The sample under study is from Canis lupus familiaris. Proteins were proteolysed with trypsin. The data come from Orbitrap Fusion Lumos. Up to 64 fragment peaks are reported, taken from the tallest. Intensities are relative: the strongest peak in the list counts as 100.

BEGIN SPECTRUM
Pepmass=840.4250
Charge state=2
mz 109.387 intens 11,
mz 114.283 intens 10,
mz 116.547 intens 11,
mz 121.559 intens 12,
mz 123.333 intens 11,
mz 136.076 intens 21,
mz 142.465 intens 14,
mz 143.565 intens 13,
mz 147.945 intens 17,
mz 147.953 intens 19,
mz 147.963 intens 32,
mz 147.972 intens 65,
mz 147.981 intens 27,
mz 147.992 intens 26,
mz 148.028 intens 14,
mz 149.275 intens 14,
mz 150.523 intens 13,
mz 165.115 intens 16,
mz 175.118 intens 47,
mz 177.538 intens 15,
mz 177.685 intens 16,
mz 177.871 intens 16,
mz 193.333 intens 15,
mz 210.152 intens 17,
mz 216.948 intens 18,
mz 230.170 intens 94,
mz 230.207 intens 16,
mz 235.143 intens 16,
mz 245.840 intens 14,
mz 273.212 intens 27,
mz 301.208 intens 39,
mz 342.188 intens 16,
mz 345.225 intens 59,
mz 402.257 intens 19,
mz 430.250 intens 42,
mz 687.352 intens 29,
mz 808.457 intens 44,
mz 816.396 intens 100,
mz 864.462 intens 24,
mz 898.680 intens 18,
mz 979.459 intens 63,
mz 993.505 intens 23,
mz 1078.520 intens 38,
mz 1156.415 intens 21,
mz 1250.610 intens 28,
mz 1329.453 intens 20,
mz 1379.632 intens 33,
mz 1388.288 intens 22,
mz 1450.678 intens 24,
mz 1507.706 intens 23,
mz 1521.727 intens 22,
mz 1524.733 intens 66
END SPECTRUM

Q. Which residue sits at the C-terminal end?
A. That is arginine (R).

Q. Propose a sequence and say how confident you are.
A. (+229.16)-AEQEEYVQEGIR, 0.99

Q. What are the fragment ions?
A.
  816.396 b5
  230.170 intact tag
  979.459 b6
  345.225 y3
  175.118 y1
  430.250 b2
  301.208 b1
  1078.520 b7
  1379.632 y11
  687.352 b4
  1250.610 y10
  273.212 a1
  864.462 y7
  993.505 y8
  136.076 immonium Y
  402.257 a2

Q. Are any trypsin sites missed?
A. None present.

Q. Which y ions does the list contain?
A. y1, y3, y7, y8, y10 and y11.